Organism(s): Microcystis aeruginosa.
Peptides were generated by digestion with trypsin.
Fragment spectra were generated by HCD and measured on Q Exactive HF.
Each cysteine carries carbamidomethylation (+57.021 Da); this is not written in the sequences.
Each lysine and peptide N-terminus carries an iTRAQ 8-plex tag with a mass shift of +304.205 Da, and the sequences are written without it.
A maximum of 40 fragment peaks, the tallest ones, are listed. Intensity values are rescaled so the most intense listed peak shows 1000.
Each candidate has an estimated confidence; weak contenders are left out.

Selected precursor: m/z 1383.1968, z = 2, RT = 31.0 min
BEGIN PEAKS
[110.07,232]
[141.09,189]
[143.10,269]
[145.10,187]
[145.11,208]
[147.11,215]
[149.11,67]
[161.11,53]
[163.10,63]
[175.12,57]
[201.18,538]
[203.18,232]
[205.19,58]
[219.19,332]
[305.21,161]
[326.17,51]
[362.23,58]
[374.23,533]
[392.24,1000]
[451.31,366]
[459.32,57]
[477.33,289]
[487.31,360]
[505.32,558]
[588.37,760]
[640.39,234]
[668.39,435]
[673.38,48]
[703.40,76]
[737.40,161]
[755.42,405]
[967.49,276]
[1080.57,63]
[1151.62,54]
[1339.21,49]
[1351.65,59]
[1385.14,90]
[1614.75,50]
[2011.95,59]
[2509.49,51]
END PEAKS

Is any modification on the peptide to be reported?
The answer is no.

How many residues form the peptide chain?
Number of residues: 19.

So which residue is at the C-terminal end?
K, lysine.

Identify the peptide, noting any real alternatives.
SIYSPDLATYGAEDQFDHK [high]

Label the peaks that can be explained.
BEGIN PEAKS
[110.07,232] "imm H"
[141.09,189] "?"
[143.10,269] "?"
[145.10,187] "?"
[145.11,208] "?"
[147.11,215] "?"
[149.11,67] "?"
[161.11,53] "?"
[163.10,63] "?"
[175.12,57] "?"
[201.18,538] "?"
[203.18,232] "?"
[205.19,58] "?"
[219.19,332] "?"
[305.21,161] "whole tag"
[326.17,51] "internal PDL"
[362.23,58] "?"
[374.23,533] "?"
[392.24,1000] "b1"
[451.31,366] "y1"
[459.32,57] "?"
[477.33,289] "a2"
[487.31,360] "b2-H2O"
[505.32,558] "b2"
[588.37,760] "y2"
[640.39,234] "a3"
[668.39,435] "b3"
[673.38,48] "?"
[703.40,76] "y3"
[737.40,161] "b4-H2O"
[755.42,405] "b4"
[967.49,276] "b6"
[1080.57,63] "b7"
[1151.62,54] "b8"
[1339.21,49] "?"
[1351.65,59] "?"
[1385.14,90] "?"
[1614.75,50] "y11"
[2011.95,59] "?"
[2509.49,51] "?"
END PEAKS

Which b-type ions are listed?
b1, b2, b3, b4, b6, b7 and b8.